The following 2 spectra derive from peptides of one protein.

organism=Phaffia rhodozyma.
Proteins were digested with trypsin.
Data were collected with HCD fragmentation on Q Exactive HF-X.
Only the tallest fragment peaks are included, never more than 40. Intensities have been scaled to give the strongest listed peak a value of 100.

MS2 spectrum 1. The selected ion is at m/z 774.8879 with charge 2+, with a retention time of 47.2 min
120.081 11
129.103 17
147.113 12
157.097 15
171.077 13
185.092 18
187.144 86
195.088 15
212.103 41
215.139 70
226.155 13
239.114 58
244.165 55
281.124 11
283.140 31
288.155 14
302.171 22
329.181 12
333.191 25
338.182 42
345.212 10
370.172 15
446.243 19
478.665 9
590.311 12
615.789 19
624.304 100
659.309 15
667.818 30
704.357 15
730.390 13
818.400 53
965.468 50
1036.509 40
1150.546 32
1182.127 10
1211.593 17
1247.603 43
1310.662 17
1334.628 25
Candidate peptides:
* TLSPNAFNNGSTTPK [99%]
Peak annotations: 147.11 is y1+, 244.17 is y2+, 345.21 is y3+, 590.31 is y6+, 704.36 is y7+, 818.40 is y8+, 965.47 is y9+, 1036.51 is y10+, 1150.55 is y11+, 1247.60 is y12+, 624.30 is y12++, 1334.63 is y13+, 667.82 is y13++, 215.14 is b2+, 302.17 is b3+, 129.10 is y1-H2O+, 226.16 is y2-H2O+, 615.79 is y12-NH3++, 659.31 is y13-NH3++, 187.14 is a2+, 157.10 is internal SP-CO, 185.09 is internal SP, 212.10 is internal PN, 283.14 is internal PNA, 370.17 is internal SPNA, 120.08 is F immonium

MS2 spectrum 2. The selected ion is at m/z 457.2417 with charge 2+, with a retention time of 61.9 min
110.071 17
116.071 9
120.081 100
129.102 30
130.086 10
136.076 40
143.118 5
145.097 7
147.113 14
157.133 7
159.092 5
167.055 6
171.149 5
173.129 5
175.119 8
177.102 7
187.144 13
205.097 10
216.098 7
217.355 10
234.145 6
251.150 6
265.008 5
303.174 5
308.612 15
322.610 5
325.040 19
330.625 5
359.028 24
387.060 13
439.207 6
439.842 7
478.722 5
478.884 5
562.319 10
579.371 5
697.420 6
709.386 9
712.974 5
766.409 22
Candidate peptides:
* FGFTNLSK [99%]
Peak annotations: 147.11 is y1+, 234.15 is y2+, 562.32 is y5+, 709.39 is y6+, 766.41 is y7+, 205.10 is b2+, 129.10 is y1-H2O+, 130.09 is y1-NH3+, 177.10 is a2+, 120.08 is F immonium

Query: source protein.
Nuclear pore complex, Nup214/CAN component (A0A0F7SVL6).